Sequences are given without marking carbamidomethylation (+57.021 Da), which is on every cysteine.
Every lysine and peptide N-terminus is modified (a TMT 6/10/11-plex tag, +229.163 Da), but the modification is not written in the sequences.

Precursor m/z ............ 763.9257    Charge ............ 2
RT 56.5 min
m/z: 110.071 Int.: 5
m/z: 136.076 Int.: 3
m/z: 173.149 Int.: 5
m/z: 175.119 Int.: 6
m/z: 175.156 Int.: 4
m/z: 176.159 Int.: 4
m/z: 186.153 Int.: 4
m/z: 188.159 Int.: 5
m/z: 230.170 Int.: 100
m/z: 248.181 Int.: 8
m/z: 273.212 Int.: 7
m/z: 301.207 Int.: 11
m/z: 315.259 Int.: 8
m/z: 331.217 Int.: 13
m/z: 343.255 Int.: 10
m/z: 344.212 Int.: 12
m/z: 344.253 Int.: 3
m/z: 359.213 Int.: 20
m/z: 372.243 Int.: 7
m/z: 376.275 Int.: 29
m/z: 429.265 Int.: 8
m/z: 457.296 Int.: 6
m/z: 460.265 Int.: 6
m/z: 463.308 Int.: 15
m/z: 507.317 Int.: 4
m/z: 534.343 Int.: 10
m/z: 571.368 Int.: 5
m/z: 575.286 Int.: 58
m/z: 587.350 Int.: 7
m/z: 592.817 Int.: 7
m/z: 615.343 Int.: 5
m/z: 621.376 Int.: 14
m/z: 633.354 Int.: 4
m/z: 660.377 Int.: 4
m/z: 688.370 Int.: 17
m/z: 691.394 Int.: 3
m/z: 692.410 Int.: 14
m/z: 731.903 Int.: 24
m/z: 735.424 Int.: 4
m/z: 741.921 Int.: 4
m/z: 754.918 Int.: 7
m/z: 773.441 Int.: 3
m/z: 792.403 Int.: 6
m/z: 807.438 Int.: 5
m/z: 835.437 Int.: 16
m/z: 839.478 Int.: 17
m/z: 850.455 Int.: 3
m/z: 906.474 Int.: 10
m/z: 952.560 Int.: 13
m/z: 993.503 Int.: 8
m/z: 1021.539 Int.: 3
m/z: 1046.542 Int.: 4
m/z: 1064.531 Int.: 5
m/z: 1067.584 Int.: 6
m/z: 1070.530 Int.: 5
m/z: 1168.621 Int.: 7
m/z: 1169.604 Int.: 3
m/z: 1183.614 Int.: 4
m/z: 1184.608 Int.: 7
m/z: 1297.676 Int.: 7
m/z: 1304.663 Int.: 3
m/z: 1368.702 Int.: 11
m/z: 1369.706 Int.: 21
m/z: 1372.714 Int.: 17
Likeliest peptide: ETDIFASASK, firm
Modifications: only the fixed ones
Molecular formula: C62[13C]8H113N13[15N]2O22
Calculated mass: 1525.8394 Da
Precursor mass error: -1.7 ppm
Intensity explained: 59%
Bond coverage: 9 of 9
Protein match: Telomere-associated protein RIF1 (Rif1, J7I1C3)
Location: 1993-2002
Species: Mus musculus
Precursor neutral mass: 1525.837 Da
Ions assigned: 376.275 (y1) | 463.308 (y2) | 534.343 (y3) | 621.376 (y4) | 692.410 (y5) | 839.478 (y6) | 952.560 (y7) | 1067.584 (y8) | 1168.621 (y9) | 359.213 (b1) | 460.265 (b2) | 575.286 (b3) | 688.370 (b4) | 835.437 (b5) | 906.474 (b6) | 993.503 (b7) | 1064.531 (b8) | 1046.542 (b8-H2O) | 331.217 (a1) | 660.377 (a4) | 807.438 (a5) | 754.918 (p-H2O 2+) | 230.170 (tag ion)

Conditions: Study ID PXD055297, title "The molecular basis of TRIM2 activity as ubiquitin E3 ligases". The study covers Homo sapiens and Mus musculus. For digestion, trypsin was used. Fragmentation method: HCD.